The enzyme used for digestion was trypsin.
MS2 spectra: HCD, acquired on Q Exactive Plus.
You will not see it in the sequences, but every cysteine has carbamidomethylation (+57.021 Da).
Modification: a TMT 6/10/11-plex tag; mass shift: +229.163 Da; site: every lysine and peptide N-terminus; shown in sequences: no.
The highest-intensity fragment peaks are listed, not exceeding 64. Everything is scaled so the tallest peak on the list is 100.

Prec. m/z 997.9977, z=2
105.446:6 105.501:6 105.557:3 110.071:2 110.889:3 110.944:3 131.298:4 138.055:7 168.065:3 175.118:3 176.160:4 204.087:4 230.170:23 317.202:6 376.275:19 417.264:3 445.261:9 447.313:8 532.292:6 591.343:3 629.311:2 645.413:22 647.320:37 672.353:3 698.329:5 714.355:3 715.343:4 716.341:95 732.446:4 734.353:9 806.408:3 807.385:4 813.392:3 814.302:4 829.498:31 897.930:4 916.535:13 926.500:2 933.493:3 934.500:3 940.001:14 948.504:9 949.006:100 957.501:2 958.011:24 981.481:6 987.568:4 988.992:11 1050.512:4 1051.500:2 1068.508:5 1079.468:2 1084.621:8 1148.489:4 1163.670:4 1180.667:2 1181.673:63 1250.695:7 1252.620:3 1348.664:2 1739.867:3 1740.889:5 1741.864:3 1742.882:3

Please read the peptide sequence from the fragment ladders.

Neutral mass 1993.981 Da (precursor m/z 997.9977, 2+).

y ladder, read from the C-terminal end, beginning with water plus a proton (19.018):
y1 376.275: +357.257 = K(+229.16)
y2 447.313: +71.038 = A
y4 645.413: +198.100 = maybe P + T; order not shown
y5 732.446: +87.033 = S
y6 829.498: +97.052 = P
y7 916.535: +87.037 = S
y8 987.568: +71.033 = A
y9 1084.621: +97.053 = P
y10 1181.673: +97.052 = P
y11 1348.664: +166.991 = S(+79.97)
Gap between the last y ion and the whole peptide (MH+): 646.32 = a gap of unknown composition

With a proton (1.007) as the starting point, the b ladder from the N-terminus reads:
b1 317.202: +316.195 = S with the terminal +229.16
b2 445.261: +128.059 = Q
b3 532.292: +87.031 = S
b4 647.320: +115.028 = D
b(n) 1079.468: +432.148 = a gap of unknown composition

The steps fix SQSDS(ph)PPASPS[gap 198.100]AK, where a mass stands for residues that they leave open.

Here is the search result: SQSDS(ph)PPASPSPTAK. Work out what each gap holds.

Gap 198.100 -> PT (198.100)
Total: 1993.976 Da calculated, 1993.981 Da from the precursor.

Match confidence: confident
Ion assignments: tag ion at 230.17 | b1 at 317.20 | y1 at 376.28 | a2 at 417.26 | b2 at 445.26 | y2 at 447.31 | b3 at 532.29 | y10++ at 591.34 | b4-H2O at 629.31 | y4 at 645.41 | b4 at 647.32 | b5-H3PO4 at 716.34 | y5 at 732.45 | b6-H3PO4 at 813.39 | y6 at 829.50 | y7 at 916.54 | prec-H3PO4++ at 949.01 | b8-H3PO4 at 981.48 | y8 at 987.57 | prec-H2O++ at 988.99 | b9-H3PO4 at 1068.51 | b8 at 1079.47 | y9 at 1084.62 | b9-H2O at 1148.49 | y10-H2O at 1163.67 | y10 at 1181.67 | y11-H3PO4 at 1250.70 | y11 at 1348.66